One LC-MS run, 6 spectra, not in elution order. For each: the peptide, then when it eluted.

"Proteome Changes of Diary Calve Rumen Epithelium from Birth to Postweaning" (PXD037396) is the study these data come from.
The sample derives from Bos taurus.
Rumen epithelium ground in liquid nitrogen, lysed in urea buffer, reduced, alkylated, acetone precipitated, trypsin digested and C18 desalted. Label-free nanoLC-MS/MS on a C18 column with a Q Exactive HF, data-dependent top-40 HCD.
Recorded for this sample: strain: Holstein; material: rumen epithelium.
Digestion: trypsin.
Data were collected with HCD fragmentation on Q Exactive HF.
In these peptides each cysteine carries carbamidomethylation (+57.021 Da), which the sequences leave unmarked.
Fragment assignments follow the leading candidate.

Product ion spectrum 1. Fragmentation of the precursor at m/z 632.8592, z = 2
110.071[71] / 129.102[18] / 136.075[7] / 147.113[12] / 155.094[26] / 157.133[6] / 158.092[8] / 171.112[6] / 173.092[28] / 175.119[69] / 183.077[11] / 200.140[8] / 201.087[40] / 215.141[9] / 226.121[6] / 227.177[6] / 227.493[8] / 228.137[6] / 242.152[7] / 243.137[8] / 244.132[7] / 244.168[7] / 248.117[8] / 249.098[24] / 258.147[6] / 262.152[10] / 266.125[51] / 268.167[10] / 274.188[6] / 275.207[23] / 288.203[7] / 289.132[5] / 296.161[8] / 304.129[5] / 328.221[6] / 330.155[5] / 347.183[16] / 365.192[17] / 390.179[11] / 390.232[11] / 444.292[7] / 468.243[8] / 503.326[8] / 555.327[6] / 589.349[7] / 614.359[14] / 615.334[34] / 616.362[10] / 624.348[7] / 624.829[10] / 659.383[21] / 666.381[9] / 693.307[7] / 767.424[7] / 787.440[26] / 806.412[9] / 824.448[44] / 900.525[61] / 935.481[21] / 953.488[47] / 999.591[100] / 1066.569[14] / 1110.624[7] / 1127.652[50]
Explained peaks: y1 +R (175.119), y2 +L (288.203), y4 +GV (444.292), y6 +SQ (659.383), y7 +Q (787.440), y8 +L (900.525), y9 +V (999.591), y10 +Q (1127.652), b2 +HQ (266.125), b3 +V (365.192), b6++ +LQS (347.183), y1-NH3 (158.092), y5-NH3 (555.327), y10-NH3 (1110.624), b2-H2O (248.117), b2-NH3 (249.098), p-NH3++ (624.348), LQ internal (242.152), imm H (110.071)
Best hit: HQVLQSQGVLR
ID confidence: 99%
Likely co-fragmented peptide: EAIEGTYIDKK, charge 2, m/z 633.83; its peaks: y1 (147.113), b2 (201.087), y2 (275.207), y3 (390.232), y5 (666.381), y6 (767.424), y7 (824.448), y8 (953.488), y9 (1066.569)
Recorded at 16.2 min

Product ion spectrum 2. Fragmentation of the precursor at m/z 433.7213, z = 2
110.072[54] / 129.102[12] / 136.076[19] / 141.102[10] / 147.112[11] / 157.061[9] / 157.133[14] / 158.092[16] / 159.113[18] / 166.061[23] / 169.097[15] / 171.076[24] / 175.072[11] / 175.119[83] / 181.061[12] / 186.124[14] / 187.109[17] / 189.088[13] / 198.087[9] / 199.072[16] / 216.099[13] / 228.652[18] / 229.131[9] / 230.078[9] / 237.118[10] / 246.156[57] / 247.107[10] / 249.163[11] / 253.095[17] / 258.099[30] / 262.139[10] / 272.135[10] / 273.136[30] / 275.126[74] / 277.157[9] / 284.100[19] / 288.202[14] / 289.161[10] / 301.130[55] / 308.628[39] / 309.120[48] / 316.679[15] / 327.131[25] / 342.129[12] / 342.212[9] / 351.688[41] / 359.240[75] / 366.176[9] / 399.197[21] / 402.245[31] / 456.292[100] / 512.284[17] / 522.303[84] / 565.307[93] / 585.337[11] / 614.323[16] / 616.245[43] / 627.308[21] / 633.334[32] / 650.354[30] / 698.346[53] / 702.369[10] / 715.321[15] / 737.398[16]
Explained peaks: y1 +R (175.119), y2 +A (246.156), y3 +L (359.240), y4 +Y (522.303), y6 +SQ (737.398), y1-NH3 (158.092), y2-NH3 (229.131), y3-NH3 (342.212), y5-NH3 (633.334), b2-H2O (199.072), b3-H2O (327.131), a2 (189.088), imm Y (136.076)
Best hit: ESQYLAR
ID confidence: 99%
Recorded at 12.2 min

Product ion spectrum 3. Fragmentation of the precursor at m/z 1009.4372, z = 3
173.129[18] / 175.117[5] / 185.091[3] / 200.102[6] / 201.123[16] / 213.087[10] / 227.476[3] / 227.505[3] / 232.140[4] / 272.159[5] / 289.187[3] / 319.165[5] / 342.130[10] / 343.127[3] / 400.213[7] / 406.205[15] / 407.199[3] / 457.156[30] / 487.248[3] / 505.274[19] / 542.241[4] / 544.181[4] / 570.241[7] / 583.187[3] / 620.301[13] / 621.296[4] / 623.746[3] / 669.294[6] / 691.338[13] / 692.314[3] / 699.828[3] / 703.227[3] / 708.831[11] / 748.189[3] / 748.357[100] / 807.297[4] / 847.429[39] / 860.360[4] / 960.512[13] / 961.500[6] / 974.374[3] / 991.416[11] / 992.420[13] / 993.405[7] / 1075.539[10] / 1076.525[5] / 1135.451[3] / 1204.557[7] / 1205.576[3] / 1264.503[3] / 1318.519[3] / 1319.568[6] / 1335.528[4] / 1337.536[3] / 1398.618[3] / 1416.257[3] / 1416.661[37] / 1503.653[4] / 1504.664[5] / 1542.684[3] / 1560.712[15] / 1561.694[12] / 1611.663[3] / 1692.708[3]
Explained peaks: y1 +R (175.117), y2 +G (232.140), y4 +SS (406.205), y5 +V (505.274), y6 +D (620.301), y7 +A (691.338), y8 +G (748.357), y9 +V (847.429), y10 +L (960.512), y11 +D (1075.539), y12 +E (1204.557), y14 +PD (1416.661), y14++ (708.831), y16 +GS (1560.712), b2 +SI (201.123), b3 +A (272.159), b4 +Q (400.213), b5 +S (487.248), b9 (860.360), b10 +M (991.416), b12 +GS (1135.451), b13 +E (1264.503), b14 +A (1335.528), y14-H2O++ (699.828), y16-H2O (1542.684), b10-NH3 (974.374), b14-NH3 (1318.519), a2 (173.129), SP internal (185.091), AQ internal (200.102), PD internal (213.087), PDE internal (342.130), PDED internal (457.156), PDEDL internal (570.241), b10 isotope (992.420)
Best hit: SIAQSSDGNMGSEAMGSPDEDLVGADVSSGR
ID confidence: 99%
Recorded at 38.4 min

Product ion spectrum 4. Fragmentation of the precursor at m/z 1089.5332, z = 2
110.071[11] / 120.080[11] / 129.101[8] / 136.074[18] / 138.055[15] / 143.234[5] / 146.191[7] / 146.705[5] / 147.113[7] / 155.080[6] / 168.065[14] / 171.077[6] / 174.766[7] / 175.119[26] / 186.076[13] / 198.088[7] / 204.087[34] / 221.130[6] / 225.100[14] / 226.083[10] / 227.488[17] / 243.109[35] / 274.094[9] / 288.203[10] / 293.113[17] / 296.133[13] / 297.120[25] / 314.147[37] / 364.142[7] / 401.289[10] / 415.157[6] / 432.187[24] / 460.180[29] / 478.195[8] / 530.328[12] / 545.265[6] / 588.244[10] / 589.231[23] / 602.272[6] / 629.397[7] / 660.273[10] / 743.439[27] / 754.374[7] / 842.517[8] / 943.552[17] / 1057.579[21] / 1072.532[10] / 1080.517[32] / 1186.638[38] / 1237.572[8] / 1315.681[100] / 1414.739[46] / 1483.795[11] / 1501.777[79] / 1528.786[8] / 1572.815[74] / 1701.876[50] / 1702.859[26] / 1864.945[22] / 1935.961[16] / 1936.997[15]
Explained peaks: y1 +R (175.119), y2 +L (288.203), y3 +I (401.289), y4 +E (530.328), y5 +V (629.397), y6 +N (743.439), y7 +V (842.517), y8 +T (943.552), y10 +EN (1186.638), y11 +E (1315.681), y12 +V (1414.739), y13 +S (1501.777), y14 +A (1572.815), y15 +E (1701.876), y16 +Y (1864.945), y17 +A (1935.961), b2 +QN (243.109), b3 +A (314.147), y13-H2O (1483.795), b2-H2O (225.100), b2-NH3 (226.083), b3-H2O (296.133), b3-NH3 (297.120), b4-NH3 (460.180), b5-H2O (588.244), b5-NH3 (589.231), b6-NH3 (660.273), p-H2O++ (1080.517), YE internal (293.113), NAYE internal (478.195), imm Y (136.074)
Best hit: QNAYEASVEENTVNVEILR
ID confidence: 99%
Recorded at 45.7 min

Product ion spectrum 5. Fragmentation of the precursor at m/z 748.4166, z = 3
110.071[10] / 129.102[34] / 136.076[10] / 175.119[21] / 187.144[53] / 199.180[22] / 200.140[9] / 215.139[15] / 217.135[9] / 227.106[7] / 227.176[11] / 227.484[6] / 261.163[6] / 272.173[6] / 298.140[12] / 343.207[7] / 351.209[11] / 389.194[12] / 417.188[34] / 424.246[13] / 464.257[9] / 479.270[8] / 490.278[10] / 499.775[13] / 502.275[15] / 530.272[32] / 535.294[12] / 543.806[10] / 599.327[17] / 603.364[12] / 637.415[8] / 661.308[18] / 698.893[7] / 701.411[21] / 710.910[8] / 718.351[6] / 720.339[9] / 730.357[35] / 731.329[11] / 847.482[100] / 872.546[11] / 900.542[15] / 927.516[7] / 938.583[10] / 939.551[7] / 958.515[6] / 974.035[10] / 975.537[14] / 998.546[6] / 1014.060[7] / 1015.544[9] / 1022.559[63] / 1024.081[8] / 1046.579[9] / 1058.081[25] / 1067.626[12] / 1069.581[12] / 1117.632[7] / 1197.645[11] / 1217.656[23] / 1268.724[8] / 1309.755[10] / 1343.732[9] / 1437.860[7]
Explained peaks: y1 +R (175.119), y2 +P (272.173), y3 +A (343.207), y4 +F (490.278), y5 +L (603.364), y7 +PF (847.482), y7++ (424.246), y8 +Q (975.537), y9 +A (1046.579), y10 +A (1117.632), y12 +PE (1343.732), y18++ (974.035), y19++ +P (1022.559), y20++ +A (1058.081), b2 +KA (200.140), b9 (900.542), b13 (1268.724), b14++ +Q (698.893), y8-NH3 (958.515), y19-NH3++ (1014.060), a9 (872.546), PEA internal (298.140), FLFA internal (479.270)
Best hit: KAPPRPGPVPEAAQPFLFAPR
ID confidence: 99%
Recorded at 41.1 min

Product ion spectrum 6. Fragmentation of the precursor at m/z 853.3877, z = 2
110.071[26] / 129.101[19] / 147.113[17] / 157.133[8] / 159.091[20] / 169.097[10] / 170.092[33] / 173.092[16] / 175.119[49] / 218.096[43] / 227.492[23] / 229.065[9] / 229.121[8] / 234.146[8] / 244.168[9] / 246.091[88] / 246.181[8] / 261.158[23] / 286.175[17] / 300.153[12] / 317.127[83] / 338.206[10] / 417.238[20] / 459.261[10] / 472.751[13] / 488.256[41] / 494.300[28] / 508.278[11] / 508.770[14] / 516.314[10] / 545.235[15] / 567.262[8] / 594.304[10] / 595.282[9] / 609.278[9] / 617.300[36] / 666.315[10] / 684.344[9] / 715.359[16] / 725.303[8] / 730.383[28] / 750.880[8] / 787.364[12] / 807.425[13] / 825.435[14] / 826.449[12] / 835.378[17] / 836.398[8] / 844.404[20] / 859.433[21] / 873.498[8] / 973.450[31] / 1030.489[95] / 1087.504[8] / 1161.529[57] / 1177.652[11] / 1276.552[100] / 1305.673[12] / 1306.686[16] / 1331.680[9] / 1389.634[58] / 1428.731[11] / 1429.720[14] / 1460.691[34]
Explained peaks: y1 +R (175.119), y4 +AQN (488.256), y5 +E (617.300), y6 +I (730.383), y7 +E (859.433), y8 +N (973.450), y9 +G (1030.489), y10 +M (1161.529), y11 +D (1276.552), y12 +L (1389.634), y13 +A (1460.691), b2 +NM (246.091), b3 +A (317.127), b5 +LD (545.235), y14-H2O++ (787.364), b2-NH3 (229.065), a2 (218.096), ALD internal (300.153)
Best hit: NMALDMGNEIEAQNR
ID confidence: 99%
Recorded at 37.4 min